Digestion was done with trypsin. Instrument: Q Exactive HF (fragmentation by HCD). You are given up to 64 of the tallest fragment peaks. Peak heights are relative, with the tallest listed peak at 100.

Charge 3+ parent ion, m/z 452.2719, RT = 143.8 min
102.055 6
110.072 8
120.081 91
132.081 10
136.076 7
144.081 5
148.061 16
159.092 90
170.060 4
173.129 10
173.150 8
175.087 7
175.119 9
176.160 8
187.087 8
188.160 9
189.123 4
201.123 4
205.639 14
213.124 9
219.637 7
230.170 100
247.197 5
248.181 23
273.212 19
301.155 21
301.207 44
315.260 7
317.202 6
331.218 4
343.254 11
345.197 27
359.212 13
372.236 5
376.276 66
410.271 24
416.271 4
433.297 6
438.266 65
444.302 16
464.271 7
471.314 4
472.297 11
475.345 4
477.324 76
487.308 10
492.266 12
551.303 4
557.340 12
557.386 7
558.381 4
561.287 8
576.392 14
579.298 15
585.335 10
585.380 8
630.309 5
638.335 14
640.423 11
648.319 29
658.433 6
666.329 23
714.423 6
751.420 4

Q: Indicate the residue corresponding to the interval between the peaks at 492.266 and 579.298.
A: The peaks are 87.032 apart, matching serine (S) with residue mass 87.032.

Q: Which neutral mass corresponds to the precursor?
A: 1353.794 Da, where the mass equals 3 times (m/z − 1.00728).

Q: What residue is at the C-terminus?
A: That is lysine (K).

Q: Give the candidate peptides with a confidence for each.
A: [+229.1629]-DFSSLVTK[+229.1629]
Confidence in the match: confident
Competing matches: n/a

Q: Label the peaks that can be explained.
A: 120.081 (imm(F)) | 230.170 (tag ion) | 317.202 (a1) | 345.197 (b1) | 376.276 (y1) | 464.271 (a2) | 477.324 (y2) | 492.266 (b2) | 551.303 (a3) | 558.381 (y3-18) | 561.287 (b3-18) | 576.392 (y3) | 579.298 (b3) | 638.335 (a4) | 648.319 (b4-18) | 666.329 (b4)